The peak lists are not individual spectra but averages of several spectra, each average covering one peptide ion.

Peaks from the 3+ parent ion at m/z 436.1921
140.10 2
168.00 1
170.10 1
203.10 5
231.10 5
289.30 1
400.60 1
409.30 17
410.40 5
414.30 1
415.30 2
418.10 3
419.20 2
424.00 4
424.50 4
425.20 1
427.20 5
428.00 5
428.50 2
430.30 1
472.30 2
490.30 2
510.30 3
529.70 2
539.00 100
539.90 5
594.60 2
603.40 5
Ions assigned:
418.10: y3
409.30: y6 2+
539.00: y9 2+
603.40: y10 2+
231.10: b2
490.30: b5
203.10: a2
Potential peptides:
* TEGSDNREENR: high
Mods: none | Molecular formula: C48H79N19O24 | Monoisotopic mass: 1305.5545 Da | Explained intensity: 71% | Bond coverage: 4 of 10 | Order not fixed by the main ion series: G3-D5, N6-E8, E9-R11

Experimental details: Derived from Escherichia coli. Fragmentation = CID. Low-resolution MS/MS; allow 0.5 m/z on fragment masses.